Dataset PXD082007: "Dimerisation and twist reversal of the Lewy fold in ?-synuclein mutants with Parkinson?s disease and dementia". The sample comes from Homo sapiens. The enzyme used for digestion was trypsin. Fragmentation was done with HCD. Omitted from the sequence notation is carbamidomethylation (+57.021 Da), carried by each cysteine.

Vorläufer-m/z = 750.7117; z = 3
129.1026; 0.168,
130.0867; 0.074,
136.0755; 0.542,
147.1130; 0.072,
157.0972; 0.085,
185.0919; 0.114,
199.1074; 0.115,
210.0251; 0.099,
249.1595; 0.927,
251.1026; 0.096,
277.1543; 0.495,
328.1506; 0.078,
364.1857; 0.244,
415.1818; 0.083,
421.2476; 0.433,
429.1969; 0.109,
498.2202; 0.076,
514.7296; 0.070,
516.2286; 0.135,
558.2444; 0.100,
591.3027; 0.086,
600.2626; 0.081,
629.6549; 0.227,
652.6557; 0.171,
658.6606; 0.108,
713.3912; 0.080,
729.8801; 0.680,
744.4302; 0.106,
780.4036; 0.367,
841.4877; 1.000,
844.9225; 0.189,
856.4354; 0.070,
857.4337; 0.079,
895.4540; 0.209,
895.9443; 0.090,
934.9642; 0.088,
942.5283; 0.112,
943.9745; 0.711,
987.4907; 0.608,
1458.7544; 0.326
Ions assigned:
y1 147.11
y7 744.43
y8 841.49
y8²⁺ 421.25
y9 942.53
y15 1458.75
y15²⁺ 729.88
y16²⁺ 780.40
y17²⁺ 844.92
y18²⁺ 895.45
y19²⁺ 943.97
y19³⁺ 629.65
y20²⁺ 987.49
y20³⁺ 658.66
b2 277.15
b3 364.19
y1-H2O 129.10
y1-NH3 130.09
y19-H2O²⁺ 934.96
a2 249.16
int SP-CO 157.10
int SP 185.09
int PT 199.11
int YS 251.10
int PTE 328.15
int SPTE 415.18
int PTET 429.20
Y immonium 136.08
Rank 1: LYSPTETPSGSSTTPSSGRPLK (confidence 90%)
PTMs: none
Formula: C96H156N26O36
Monoisotopic mass: 2249.1176 Da
Precursor error: -1.9 ppm
Share of listed intensity explained: 88%
Organism: Homo sapiens
Neutral mass: 2249.113 Da
Cleavage: one end was not made by the enzyme
Order taken from the database: L1-Y2, P8-T13, S16-L21